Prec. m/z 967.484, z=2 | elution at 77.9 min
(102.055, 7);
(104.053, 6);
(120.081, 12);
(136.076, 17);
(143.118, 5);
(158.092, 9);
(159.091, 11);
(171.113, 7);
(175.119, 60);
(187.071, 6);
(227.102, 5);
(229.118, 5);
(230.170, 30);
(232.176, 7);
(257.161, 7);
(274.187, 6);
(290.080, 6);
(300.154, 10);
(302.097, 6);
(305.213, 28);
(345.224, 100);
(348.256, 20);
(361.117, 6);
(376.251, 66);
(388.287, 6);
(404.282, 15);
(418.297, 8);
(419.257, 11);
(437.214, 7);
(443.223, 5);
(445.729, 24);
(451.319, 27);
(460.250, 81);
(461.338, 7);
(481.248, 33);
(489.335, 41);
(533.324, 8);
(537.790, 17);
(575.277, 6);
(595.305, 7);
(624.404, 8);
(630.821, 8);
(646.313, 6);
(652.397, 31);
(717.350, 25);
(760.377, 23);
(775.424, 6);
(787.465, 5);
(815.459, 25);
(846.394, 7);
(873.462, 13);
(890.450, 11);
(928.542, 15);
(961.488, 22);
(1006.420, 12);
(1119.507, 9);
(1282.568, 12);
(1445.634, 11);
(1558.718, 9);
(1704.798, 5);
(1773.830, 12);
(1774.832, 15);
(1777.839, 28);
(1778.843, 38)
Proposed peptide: (tmtpro)-ALYYLC(cam)EAADDAVR
How sure: 0.99
Mods: a TMTpro tag on the N-terminus and carbamidomethylation on C6 | Monoisotopic mass: 1932.9576 Da | Intensity explained: 61% | Backbone bonds with an ion: 13 of 13 | Residues the ladder does not order: none
Fragment assignments: 102.06 Imm-E, 136.08 Imm-Y, 143.12 internal-AV-CO, 158.09 y_1-NH3+, 171.11 internal-AV, 175.12 y_1+, 187.07 internal-AD, 257.16 y_2-NH3+, 274.19 y_2+, 290.08 internal-C(cam)E, 302.10 internal-ADD, 305.21 intact tag, 345.22 y_3+, 348.26 a_1+, 361.12 internal-C(cam)EA, 376.25 b_1+, 443.22 y_4-NH3+, 460.25 y_4+, 461.34 a_2+, 489.34 b_2+, 575.28 y_5+, 624.40 a_3+, 646.31 y_6+, 652.40 b_3+, 717.35 y_7+, 787.47 a_4+, 815.46 b_4+, 846.39 y_8+, 928.54 b_5+, 1006.42 y_9+, 1119.51 y_10+, 1282.57 y_11+, 1445.63 y_12+, 1558.72 y_13+

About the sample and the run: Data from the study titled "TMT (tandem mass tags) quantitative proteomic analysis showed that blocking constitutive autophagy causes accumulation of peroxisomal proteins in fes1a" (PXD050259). Sampled organism(s): Arabidopsis thaliana. Conditions of this sample: material: seedlings; medium: MS solid medium. Cleavage enzyme: trypsin. For these measurements the instrument was Q Exactive HF and fragmentation was done by HCD.